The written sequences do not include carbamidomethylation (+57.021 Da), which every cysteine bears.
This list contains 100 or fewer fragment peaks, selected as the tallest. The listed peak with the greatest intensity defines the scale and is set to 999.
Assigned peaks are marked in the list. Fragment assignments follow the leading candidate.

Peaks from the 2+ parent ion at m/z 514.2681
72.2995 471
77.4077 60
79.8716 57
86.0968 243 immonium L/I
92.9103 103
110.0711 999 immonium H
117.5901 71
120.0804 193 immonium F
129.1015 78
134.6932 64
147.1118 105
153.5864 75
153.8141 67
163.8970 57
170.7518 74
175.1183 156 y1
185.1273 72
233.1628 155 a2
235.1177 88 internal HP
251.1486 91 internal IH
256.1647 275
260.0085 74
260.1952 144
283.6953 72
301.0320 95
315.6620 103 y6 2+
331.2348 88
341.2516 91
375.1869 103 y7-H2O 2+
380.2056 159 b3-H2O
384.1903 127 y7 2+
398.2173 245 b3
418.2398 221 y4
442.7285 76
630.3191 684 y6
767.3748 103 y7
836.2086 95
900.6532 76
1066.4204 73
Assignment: FIHPDGSVR 98%
Modifications: none | Formula: C46H70N14O13 | Calculated monoisotopic mass: 1026.5247 Da | Explained intensity: 59% | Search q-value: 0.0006 | Species: Nitrospira moscoviensis

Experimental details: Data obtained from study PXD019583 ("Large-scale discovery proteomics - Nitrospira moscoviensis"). Sample species: Nitrospira moscoviensis. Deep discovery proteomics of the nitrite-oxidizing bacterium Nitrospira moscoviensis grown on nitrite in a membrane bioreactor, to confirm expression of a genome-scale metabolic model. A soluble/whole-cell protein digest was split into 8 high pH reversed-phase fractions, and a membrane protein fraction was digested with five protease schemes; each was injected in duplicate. Experimental condition: run type: fraction series; strain: M-1; genome: NZ_CP011801.1; material: cells; medium: NOB mineral salts medium with nitrite; setting: membrane bioreactor, steady state; extract: soluble protein fraction, high pH reversed-phase fractionated; fraction: high pH fraction 5. Proteolysis was carried out with trypsin. Instrument = Q Exactive.